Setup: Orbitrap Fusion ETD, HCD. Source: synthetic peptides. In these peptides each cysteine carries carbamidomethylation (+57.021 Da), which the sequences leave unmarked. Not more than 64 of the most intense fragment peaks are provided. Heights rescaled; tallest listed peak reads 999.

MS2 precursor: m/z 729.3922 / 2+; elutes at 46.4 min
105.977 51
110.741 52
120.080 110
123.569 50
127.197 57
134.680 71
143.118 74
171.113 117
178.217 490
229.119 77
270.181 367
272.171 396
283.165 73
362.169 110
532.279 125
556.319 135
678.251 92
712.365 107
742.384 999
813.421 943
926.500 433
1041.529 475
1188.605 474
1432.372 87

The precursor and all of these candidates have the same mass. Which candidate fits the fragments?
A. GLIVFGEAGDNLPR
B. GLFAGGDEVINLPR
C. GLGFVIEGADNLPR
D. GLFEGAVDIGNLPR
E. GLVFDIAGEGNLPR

E, sequence GLVFDIAGEGNLPR.

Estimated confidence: 0.99
Annotated peaks:
742.384 y7
813.421 y8
1041.529 y10
1188.605 y11
926.500 y9
272.171 y2
270.181 b3
556.319 y5
532.279 b5
171.113 b2
120.080 Imm-F
362.169 internal VFD
229.119 internal DI
143.118 a2